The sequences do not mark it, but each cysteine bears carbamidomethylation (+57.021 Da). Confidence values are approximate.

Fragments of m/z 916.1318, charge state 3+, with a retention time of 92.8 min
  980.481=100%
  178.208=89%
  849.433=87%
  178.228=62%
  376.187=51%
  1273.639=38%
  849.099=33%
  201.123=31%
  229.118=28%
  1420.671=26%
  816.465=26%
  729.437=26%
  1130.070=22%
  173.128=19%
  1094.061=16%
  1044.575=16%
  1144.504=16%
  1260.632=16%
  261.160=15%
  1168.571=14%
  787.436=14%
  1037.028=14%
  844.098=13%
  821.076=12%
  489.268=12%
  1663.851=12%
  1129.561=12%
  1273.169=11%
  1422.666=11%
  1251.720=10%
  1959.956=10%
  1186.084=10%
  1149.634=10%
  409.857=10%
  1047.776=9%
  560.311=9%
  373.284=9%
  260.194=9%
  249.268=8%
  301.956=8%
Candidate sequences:
1. DIFLANLPEAK(+114.04)CSEEVSPMQLIK: very high
Modifications: a diglycine remnant of ubiquitin on K11 | Bonds covered: 13 of 22 | Residues the ladder does not order: D1-I2, P8-K11, S13-E14, E15-V16, P18-Q20, I22-K23
Ions assigned:
260.194,y2
373.284,y3
729.437,y6
816.465,y7
1044.575,y9
1260.632,y11
1420.671,y12
1959.956,y16
980.481,y16^2+
1037.028,y17^2+
1094.061,y18^2+
1129.561,y19^2+
1186.084,y20^2+
229.118,b2
376.187,b3
489.268,b4
560.311,b5
787.436,b7
201.123,a2
261.160,internal-IF
1130.070,y19^2+ isotope

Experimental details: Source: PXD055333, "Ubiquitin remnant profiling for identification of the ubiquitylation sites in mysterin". Taxon: Homo sapiens. Recorded for this sample: strain: HEK293T; material: cells; genotype: mysterin wild type overexpression; extract: K-ε-GG ubiquitin remnant peptide enrichment. Enzyme used for proteolysis: trypsin. Data were collected with HCD fragmentation on Orbitrap Fusion Lumos.